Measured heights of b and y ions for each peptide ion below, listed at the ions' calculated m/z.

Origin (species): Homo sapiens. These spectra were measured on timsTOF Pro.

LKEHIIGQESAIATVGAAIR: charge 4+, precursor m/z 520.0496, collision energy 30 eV
m/z = 288.203 | h = 654 | annotation = y(2)
m/z = 359.240 | h = 490 | annotation = y(3)
m/z = 430.277 | h = 817 | annotation = y(4)
m/z = 460.272 | h = 411 | annotation = b(8)++
m/z = 487.299 | h = 863 | annotation = y(5)
m/z = 508.288 | h = 369 | annotation = b(4)
m/z = 568.309 | h = 999 | annotation = b(10)++
m/z = 586.367 | h = 504 | annotation = y(6)
m/z = 603.828 | h = 350 | annotation = b(11)++
m/z = 621.372 | h = 285 | annotation = b(5)
m/z = 660.370 | h = 345 | annotation = b(12)++
m/z = 687.415 | h = 318 | annotation = y(7)
m/z = 695.888 | h = 313 | annotation = b(13)++
m/z = 734.456 | h = 425 | annotation = b(6)
m/z = 746.412 | h = 486 | annotation = b(14)++
m/z = 758.452 | h = 448 | annotation = y(8)
m/z = 791.477 | h = 383 | annotation = b(7)
m/z = 919.536 | h = 369 | annotation = b(8)
m/z = 1048.579 | h = 215 | annotation = b(9)
m/z = 1206.648 | h = 243 | annotation = b(11)

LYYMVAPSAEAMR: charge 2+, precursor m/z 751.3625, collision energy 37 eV
m/z = 440.218 | h = 321 | annotation = b(3)
m/z = 571.258 | h = 153 | annotation = b(4)
m/z = 670.327 | h = 315 | annotation = b(5)
m/z = 761.361 | h = 287 | annotation = y(7)
m/z = 832.398 | h = 999 | annotation = y(8)
m/z = 931.467 | h = 342 | annotation = y(9)
m/z = 1062.507 | h = 287 | annotation = y(10)
m/z = 1125.529 | h = 195 | annotation = b(10)
m/z = 1225.570 | h = 122 | annotation = y(11)

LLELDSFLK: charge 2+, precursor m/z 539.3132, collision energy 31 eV
m/z = 494.297 | h = 999 | annotation = y(4)
m/z = 609.324 | h = 556 | annotation = y(5)
m/z = 722.408 | h = 878 | annotation = y(6)
m/z = 851.451 | h = 427 | annotation = y(7)
m/z = 964.535 | h = 387 | annotation = y(8)

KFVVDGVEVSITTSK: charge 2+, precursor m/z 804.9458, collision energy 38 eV
m/z = 276.171 | h = 548 | annotation = b(2)
m/z = 375.239 | h = 849 | annotation = b(3)
m/z = 436.240 | h = 999 | annotation = y(4)
m/z = 474.307 | h = 203 | annotation = b(4)
m/z = 549.324 | h = 894 | annotation = y(5)
m/z = 589.334 | h = 285 | annotation = b(5)
m/z = 636.356 | h = 579 | annotation = y(6)
m/z = 735.425 | h = 503 | annotation = y(7)
m/z = 745.424 | h = 451 | annotation = b(7)
m/z = 864.467 | h = 593 | annotation = y(8)
m/z = 874.467 | h = 579 | annotation = b(8)
m/z = 973.535 | h = 421 | annotation = b(9)
m/z = 1020.557 | h = 398 | annotation = y(10)
m/z = 1135.584 | h = 586 | annotation = y(11)
m/z = 1234.652 | h = 691 | annotation = y(12)
m/z = 1274.699 | h = 563 | annotation = b(12)
m/z = 1333.721 | h = 571 | annotation = y(13)

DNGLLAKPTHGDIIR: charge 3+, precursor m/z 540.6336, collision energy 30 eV
m/z = 230.077 | h = 155 | annotation = b(2)
m/z = 287.099 | h = 298 | annotation = b(3)
m/z = 355.701 | h = 270 | annotation = y(6)++
m/z = 400.183 | h = 132 | annotation = b(4)
m/z = 401.287 | h = 206 | annotation = y(3)
m/z = 406.225 | h = 305 | annotation = y(7)++
m/z = 454.751 | h = 814 | annotation = y(8)++
m/z = 455.753 | h = 289 | annotation = b(9)++
m/z = 516.314 | h = 134 | annotation = y(4)
m/z = 518.799 | h = 317 | annotation = y(9)++
m/z = 554.317 | h = 254 | annotation = y(10)++
m/z = 573.336 | h = 183 | annotation = y(5)
m/z = 610.307 | h = 247 | annotation = b(12)++
m/z = 610.859 | h = 296 | annotation = y(11)++
m/z = 667.401 | h = 116 | annotation = y(12)++
m/z = 695.912 | h = 543 | annotation = y(13)++
m/z = 710.394 | h = 99 | annotation = y(6)
m/z = 712.399 | h = 254 | annotation = b(7)
m/z = 811.442 | h = 278 | annotation = y(7)
m/z = 908.495 | h = 999 | annotation = y(8)
m/z = 910.499 | h = 252 | annotation = b(9)
m/z = 1036.590 | h = 187 | annotation = y(9)
m/z = 1107.627 | h = 139 | annotation = y(10)

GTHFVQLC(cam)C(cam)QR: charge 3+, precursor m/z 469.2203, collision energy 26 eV
m/z = 232.108 | h = 666 | annotation = y(3)++
m/z = 296.135 | h = 808 | annotation = b(3)
m/z = 443.204 | h = 666 | annotation = b(4)
m/z = 463.208 | h = 469 | annotation = y(3)
m/z = 542.272 | h = 999 | annotation = b(5)
m/z = 623.239 | h = 376 | annotation = y(4)
m/z = 670.331 | h = 345 | annotation = b(6)
m/z = 736.323 | h = 666 | annotation = y(5)
m/z = 864.381 | h = 518 | annotation = y(6)

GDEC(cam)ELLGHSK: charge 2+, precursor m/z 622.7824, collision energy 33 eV
m/z = 234.145 | h = 187 | annotation = y(2)
m/z = 371.204 | h = 145 | annotation = y(3)
m/z = 428.225 | h = 259 | annotation = y(4)
m/z = 462.129 | h = 222 | annotation = b(4)
m/z = 541.309 | h = 999 | annotation = y(5)
m/z = 591.172 | h = 289 | annotation = b(5)
m/z = 654.393 | h = 670 | annotation = y(6)
m/z = 704.256 | h = 120 | annotation = b(6)
m/z = 783.436 | h = 379 | annotation = y(7)
m/z = 817.340 | h = 184 | annotation = b(7)
m/z = 943.467 | h = 675 | annotation = y(8)
m/z = 1011.420 | h = 67 | annotation = b(9)
m/z = 1072.509 | h = 304 | annotation = y(9)
m/z = 1098.452 | h = 22 | annotation = b(10)

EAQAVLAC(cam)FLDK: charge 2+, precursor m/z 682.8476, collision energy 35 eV
m/z = 262.140 | h = 463 | annotation = y(2)
m/z = 329.146 | h = 402 | annotation = b(3)
m/z = 400.183 | h = 563 | annotation = b(4)
m/z = 682.323 | h = 463 | annotation = y(5)
m/z = 753.360 | h = 999 | annotation = y(6)
m/z = 866.444 | h = 724 | annotation = y(7)
m/z = 965.512 | h = 670 | annotation = y(8)
m/z = 1036.550 | h = 396 | annotation = y(9)
m/z = 1164.608 | h = 818 | annotation = y(10)

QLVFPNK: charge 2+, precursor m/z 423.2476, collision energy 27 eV
m/z = 261.156 | h = 194 | annotation = y(2)
m/z = 341.218 | h = 177 | annotation = b(3)
m/z = 358.208 | h = 999 | annotation = y(3)
m/z = 488.287 | h = 125 | annotation = b(4)
m/z = 505.277 | h = 211 | annotation = y(4)
m/z = 585.340 | h = 42 | annotation = b(5)
m/z = 604.345 | h = 127 | annotation = y(5)
m/z = 717.429 | h = 298 | annotation = y(6)

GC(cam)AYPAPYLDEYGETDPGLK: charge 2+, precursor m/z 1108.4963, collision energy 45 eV
m/z = 289.096 | h = 405 | annotation = b(3)
m/z = 414.271 | h = 768 | annotation = y(4)
m/z = 452.160 | h = 999 | annotation = b(4)
m/z = 620.250 | h = 380 | annotation = b(6)
m/z = 816.410 | h = 611 | annotation = y(8)
m/z = 1108.477 | h = 627 | annotation = b(10)
m/z = 1108.516 | h = 726 | annotation = y(10)
m/z = 1223.543 | h = 471 | annotation = y(11)
m/z = 1400.583 | h = 388 | annotation = b(12)